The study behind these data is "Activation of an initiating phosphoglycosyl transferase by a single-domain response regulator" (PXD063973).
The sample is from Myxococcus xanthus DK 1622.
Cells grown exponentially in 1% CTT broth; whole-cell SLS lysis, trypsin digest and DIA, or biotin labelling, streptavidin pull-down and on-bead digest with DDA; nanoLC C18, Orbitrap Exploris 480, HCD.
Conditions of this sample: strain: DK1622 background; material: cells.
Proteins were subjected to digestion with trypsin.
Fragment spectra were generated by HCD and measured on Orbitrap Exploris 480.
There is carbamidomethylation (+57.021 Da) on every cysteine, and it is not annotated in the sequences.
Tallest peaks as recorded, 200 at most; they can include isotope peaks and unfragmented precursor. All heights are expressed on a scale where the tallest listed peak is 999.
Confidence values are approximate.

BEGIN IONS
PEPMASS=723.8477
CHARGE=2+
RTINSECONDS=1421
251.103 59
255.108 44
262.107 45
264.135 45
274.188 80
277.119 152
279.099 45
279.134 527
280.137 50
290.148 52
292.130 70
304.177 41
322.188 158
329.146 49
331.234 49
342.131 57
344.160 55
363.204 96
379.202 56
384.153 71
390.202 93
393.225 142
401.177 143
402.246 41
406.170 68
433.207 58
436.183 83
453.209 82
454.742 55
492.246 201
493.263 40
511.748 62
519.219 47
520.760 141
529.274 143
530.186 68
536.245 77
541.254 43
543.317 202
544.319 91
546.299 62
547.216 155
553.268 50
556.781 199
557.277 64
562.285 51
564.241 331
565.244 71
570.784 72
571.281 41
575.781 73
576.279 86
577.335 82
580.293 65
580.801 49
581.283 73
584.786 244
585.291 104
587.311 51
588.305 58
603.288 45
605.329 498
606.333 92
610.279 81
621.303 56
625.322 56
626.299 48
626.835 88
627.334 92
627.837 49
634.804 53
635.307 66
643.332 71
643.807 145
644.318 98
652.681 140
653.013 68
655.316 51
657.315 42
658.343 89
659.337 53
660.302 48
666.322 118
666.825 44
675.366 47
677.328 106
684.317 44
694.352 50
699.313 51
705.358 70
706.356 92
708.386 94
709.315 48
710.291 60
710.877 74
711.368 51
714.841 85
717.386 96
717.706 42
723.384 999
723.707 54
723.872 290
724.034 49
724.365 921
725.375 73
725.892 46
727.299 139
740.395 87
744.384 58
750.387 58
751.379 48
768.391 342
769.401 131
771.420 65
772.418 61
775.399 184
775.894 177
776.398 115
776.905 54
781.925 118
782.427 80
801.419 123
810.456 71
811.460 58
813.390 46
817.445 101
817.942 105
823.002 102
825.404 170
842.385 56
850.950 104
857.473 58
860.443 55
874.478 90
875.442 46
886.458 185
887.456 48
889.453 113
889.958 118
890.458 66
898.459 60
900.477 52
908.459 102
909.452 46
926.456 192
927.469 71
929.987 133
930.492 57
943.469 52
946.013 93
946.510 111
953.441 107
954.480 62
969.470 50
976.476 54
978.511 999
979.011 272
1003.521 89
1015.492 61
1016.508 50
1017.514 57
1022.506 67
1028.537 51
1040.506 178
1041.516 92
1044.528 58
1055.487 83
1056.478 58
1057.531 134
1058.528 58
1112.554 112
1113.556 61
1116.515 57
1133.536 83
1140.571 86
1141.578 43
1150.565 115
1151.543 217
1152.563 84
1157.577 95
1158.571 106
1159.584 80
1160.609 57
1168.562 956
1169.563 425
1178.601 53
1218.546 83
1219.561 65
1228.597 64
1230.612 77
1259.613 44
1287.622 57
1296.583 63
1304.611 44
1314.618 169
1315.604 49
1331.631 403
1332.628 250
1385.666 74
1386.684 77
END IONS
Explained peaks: {"279.134": "y2", "363.204": "b3", "492.246": "b4", "605.329": "b5", "768.391": "b6", "825.404": "b7", "926.456": "b8", "1040.506": "b9", "520.760": "b9(2+)", "1168.562": "b10", "584.786": "b10(2+)", "1331.631": "b11", "666.322": "b11(2+)", "587.311": "b5-H2O", "588.305": "b5-NH3", "750.387": "b6-H2O", "908.459": "b8-H2O", "1022.506": "b9-H2O", "511.748": "b9-H2O(2+)", "1150.565": "b10-H2O", "1151.543": "b10-NH3", "575.781": "b10-H2O(2+)", "576.279": "b10-NH3(2+)", "1314.618": "b11-NH3", "657.315": "b11-H2O(2+)", "577.335": "a5", "740.395": "a6", "1140.571": "a10", "714.841": "prec-H2O(2+)", "390.202": "internal FEI", "401.177": "internal GTNQ", "406.170": "internal NQY", "436.183": "internal YGTN", "553.268": "internal FEIY", "280.137": "y2 13C", "585.291": "b10(2+) 13C", "606.333": "b5 13C", "666.825": "b11(2+) 13C", "769.401": "b6 13C", "1041.516": "b9 13C", "1141.578": "a10 13C", "1169.563": "b10 13C", "1332.628": "b11 13C"}
Assignment: SKFEIYGTNQYP (secure)
Precursor mass error: -1.3 ppm
Share of listed intensity explained: 32%
Cleavages seen: 9 of 11
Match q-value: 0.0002
Protein match: Dipeptidyl-peptidase (MXAN_3774, Q1D5W7)